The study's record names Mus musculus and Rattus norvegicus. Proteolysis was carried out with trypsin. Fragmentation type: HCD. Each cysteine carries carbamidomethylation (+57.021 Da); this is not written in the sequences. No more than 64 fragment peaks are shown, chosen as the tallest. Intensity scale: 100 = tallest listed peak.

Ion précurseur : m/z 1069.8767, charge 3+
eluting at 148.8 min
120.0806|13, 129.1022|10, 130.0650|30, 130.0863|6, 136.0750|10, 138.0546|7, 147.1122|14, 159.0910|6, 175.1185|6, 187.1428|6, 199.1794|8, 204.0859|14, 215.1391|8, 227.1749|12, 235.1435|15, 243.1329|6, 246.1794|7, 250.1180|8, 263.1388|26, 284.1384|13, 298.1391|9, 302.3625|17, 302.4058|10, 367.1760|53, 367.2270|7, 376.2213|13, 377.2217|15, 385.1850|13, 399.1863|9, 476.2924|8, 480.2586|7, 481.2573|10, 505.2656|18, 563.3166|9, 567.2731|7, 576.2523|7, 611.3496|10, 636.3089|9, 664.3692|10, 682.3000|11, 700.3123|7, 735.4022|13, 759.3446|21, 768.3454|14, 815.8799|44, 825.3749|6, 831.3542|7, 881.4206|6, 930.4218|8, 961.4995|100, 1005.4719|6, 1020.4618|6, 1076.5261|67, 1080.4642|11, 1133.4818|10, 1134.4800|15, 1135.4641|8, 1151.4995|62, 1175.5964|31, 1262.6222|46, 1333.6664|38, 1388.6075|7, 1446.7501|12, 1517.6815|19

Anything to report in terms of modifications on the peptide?
No modifications to list.

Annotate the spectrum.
{"y1+": 147.1122, "y2+": 246.1794, "y3+": 377.2217, "y4+": 476.2924, "y5+": 563.3166, "y6+": 664.3692, "y7+": 735.4022, "y9+": 961.4995, "y9++": 481.2573, "y10+": 1076.5261, "y11+": 1175.5964, "y12+": 1262.6222, "y13+": 1333.6664, "y14+": 1446.7501, "b2+": 263.1388, "b3+": 376.2213, "b4+": 505.2656, "b5+": 636.3089, "b9+": 1080.4642, "b10+": 1151.4995, "y1-H2O+": 129.1022, "y1-NH3+": 130.0863, "b10-H2O+": 1133.4818, "b10-NH3+": 1134.4800, "b13-H2O+": 1517.6815, "a2+": 235.1435, "internal-TI-CO": 187.1428, "internal-IL-CO": 199.1794, "internal-TI": 215.1391, "internal-IL": 227.1749, "internal-LE": 243.1329, "internal-PW": 284.1384, "internal-PEA": 298.1391, "internal-PWT-H2O": 367.1760, "internal-PWT": 385.1850, "internal-SVDP": 399.1863, "internal-PWTIL": 611.3496, "imm. Y": 136.0750, "imm. W": 159.0910}

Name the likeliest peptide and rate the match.
YVLEMSENNAPWTILLASVDPEATSVMVK [90%]

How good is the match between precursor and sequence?
Since the calculated m/z is 1069.8699, the error works out to +6.3 ppm.

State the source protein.
Protein sidekick-2 (Sdk2, Q6V4S5, Mus musculus), residues 629 to 657.

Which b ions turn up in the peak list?
b2, b3, b4, b5, b9 and b10.

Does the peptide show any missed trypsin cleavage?
No, none.